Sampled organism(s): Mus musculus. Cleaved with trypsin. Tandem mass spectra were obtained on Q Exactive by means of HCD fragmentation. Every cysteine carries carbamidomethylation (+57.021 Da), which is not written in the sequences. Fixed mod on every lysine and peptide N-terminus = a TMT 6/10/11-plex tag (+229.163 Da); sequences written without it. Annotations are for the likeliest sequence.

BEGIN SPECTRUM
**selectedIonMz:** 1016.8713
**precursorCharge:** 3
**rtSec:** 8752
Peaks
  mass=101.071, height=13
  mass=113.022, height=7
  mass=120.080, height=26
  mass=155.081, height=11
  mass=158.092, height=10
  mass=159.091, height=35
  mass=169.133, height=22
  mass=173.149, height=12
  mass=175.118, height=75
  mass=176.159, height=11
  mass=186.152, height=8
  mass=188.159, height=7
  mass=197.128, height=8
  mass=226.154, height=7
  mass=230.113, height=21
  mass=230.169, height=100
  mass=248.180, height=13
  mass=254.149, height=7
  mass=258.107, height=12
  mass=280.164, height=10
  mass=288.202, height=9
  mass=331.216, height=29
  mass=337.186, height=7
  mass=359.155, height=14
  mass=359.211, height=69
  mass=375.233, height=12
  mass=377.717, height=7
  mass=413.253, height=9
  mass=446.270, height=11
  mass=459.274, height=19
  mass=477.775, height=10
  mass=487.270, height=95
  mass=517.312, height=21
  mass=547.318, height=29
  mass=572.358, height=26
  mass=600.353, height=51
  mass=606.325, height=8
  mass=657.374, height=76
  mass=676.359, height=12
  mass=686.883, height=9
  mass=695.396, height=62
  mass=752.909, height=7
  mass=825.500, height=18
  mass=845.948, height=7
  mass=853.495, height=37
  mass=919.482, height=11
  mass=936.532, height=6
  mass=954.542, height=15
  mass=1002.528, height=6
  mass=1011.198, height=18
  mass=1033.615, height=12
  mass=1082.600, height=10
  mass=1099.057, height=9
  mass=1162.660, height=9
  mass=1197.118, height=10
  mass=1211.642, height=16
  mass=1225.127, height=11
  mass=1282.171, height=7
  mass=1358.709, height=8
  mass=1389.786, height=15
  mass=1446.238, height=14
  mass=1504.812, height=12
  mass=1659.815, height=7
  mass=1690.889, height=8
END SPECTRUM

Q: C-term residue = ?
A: Arginine [R].

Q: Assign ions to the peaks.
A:
175.118: y1 +R
288.202: y2 +L
375.233: y3 +S
446.270: y4 +A
547.318: y5 +T
676.359: y6 +E
1033.615: y7 +K
517.312: y7++
1162.660: y8 +E
1389.786: y10 +NL
695.396: y10++
1504.812: y11 +D
752.909: y11++
1690.889: y12 +W
845.948: y12++
919.482: y13++ +F
1225.127: y19++
359.211: b1 +E
487.270: b2 +Q
600.353: b3 +L
657.374: b4 +G
853.495: b6 +PV
954.542: b7 +T
1082.600: b8 +Q
1211.642: b9 +E
1358.709: b10 +F
1659.815: b12 +WD
158.092: y1-NH3
686.883: y10-NH3++
936.532: b7-H2O
331.216: a1
459.274: a2
572.358: a3
825.500: a6
1011.198: p-NH3+++
155.081: internal GP
169.133: internal PV-CO
197.128: internal PV
230.113: internal TQ
254.149: internal GPV
258.107: internal QE
359.155: internal TQE
101.071: Imm-Q
120.080: Imm-F
159.091: Imm-W
230.169: intact tag

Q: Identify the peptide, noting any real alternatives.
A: EQLGPVTQEFWDNLEKETASLR (high, 99%)

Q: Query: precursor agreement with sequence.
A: Compared with the calculated m/z (1016.8729), the error amounts to -1.6 ppm.

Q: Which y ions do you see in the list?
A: y1, y2, y3, y4, y5, y6, y7, y8, y10, y11, y12, y13 and y19.